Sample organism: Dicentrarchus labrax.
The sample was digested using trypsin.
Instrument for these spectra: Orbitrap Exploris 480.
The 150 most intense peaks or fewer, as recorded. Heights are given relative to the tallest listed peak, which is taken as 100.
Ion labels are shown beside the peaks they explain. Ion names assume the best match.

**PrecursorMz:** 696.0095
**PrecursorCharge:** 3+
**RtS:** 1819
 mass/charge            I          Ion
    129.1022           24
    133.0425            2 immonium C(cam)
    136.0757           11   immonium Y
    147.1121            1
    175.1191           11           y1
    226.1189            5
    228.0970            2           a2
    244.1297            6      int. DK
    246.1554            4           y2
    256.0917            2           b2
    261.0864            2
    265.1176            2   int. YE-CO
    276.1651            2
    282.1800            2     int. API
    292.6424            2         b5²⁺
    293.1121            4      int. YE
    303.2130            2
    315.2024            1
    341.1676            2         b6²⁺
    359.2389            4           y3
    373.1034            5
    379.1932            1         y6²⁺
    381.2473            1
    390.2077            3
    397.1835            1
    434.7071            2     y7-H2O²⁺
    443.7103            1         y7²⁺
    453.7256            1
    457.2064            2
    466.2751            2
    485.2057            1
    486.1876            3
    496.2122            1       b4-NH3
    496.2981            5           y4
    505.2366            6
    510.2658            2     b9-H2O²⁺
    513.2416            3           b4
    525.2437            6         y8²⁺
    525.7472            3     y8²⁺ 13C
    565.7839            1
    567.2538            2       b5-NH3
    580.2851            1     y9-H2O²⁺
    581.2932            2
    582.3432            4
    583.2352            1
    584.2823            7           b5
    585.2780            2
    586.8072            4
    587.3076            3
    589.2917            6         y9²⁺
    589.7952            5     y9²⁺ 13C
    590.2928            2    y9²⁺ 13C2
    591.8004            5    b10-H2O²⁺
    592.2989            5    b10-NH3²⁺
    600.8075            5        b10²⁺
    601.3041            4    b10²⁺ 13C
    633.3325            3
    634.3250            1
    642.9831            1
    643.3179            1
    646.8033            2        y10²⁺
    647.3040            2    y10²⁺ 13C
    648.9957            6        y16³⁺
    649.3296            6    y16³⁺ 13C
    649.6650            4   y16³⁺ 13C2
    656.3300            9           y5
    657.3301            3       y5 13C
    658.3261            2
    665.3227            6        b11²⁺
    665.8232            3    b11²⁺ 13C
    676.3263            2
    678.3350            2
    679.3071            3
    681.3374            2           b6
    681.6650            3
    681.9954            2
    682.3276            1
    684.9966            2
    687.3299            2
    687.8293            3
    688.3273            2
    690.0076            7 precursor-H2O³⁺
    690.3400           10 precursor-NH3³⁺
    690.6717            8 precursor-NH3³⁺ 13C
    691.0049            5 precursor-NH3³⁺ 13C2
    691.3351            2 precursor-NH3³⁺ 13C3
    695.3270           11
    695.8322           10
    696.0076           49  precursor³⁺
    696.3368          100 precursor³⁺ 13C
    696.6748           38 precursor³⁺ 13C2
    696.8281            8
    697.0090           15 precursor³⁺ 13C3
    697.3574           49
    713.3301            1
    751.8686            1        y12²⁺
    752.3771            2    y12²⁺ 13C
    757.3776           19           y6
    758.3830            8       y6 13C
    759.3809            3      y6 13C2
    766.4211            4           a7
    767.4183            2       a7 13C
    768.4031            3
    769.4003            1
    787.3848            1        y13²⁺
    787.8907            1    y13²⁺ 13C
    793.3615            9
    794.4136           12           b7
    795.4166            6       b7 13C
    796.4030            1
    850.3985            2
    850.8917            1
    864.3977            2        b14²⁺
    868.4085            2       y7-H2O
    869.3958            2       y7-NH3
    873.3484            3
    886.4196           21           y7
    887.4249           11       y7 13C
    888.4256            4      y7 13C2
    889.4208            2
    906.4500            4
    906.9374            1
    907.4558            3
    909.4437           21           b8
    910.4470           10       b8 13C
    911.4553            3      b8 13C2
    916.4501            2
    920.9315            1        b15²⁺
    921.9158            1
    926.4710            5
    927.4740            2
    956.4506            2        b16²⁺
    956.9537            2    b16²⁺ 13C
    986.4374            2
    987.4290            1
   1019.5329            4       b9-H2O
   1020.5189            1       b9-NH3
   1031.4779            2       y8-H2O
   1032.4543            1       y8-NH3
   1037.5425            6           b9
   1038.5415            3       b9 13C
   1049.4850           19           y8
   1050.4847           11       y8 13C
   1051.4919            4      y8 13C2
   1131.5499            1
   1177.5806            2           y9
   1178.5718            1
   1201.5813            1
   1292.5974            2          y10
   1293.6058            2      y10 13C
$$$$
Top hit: (+26)-DNTRAPIDKYETC(cam)HLAR [highly likely]
Mass error: +0.2 ppm
Intensity explained: 71%
Backbone bonds with an ion: 15 of 16
Observed mass: 2085.007 Da
Residues whose order the peaks leave open: T3-R4